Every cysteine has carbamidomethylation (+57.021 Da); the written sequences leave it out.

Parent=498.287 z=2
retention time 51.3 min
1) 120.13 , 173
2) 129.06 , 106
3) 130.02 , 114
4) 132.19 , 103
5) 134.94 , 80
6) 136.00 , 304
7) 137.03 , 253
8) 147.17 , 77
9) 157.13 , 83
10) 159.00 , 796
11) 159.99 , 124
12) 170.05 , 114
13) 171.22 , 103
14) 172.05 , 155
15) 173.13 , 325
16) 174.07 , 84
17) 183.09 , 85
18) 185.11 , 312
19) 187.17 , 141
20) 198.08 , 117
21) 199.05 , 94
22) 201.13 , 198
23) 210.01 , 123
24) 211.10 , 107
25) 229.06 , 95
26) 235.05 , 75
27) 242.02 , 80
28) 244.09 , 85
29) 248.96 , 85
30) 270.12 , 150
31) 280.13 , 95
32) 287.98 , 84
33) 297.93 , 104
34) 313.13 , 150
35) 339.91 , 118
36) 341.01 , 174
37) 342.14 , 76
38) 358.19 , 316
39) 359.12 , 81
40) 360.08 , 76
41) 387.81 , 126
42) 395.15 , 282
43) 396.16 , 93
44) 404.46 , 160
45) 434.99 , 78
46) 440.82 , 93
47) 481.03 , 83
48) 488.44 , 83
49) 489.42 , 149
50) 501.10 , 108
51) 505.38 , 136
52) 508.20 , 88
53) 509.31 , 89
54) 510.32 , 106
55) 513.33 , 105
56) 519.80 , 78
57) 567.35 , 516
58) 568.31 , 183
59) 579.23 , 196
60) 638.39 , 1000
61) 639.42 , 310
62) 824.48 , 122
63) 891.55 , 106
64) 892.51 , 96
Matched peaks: 185.11 [y1 +R(+10)] | 510.32 [y4 +LVL] | 567.35 [y5 +G] | 638.39 [y6 +A] | 824.48 [y7 +W] | 172.05 [b2 +NG] | 358.19 [b3 +W] | 341.01 [b3-NH3] | 489.42 [precursor-H2O++] | 159.00 [immonium W] | 359.12 [b3 isotope] | 568.31 [y5 isotope] | 639.42 [y6 isotope]
Proposed peptide: NGWAGLVLR(+10) (prob. 0.99)
PTMs: a heavy SILAC label on R9; Chemical formula: C39[13C]6H72N10[15N]4O11; Share of listed intensity explained: 41%; Bond coverage: 5 of 8; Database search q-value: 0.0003; From protein: eIF-2-alpha kinase activator GCN1 (GCN1, P33892); Position in protein: 650-658; Precursor neutral mass: 994.559 Da; Order not shown by the fragments: N1-G2, L6-L8

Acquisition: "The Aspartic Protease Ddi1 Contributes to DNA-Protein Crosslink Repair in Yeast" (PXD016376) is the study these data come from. In terms of species, the sample is from Saccharomyces cerevisiae. Recorded for this sample: material: chromatin fraction. The digesting enzyme was trypsin. Precursors were fragmented using HCD; instrument: Orbitrap Fusion. Fragment m/z values are accurate only to about 0.5.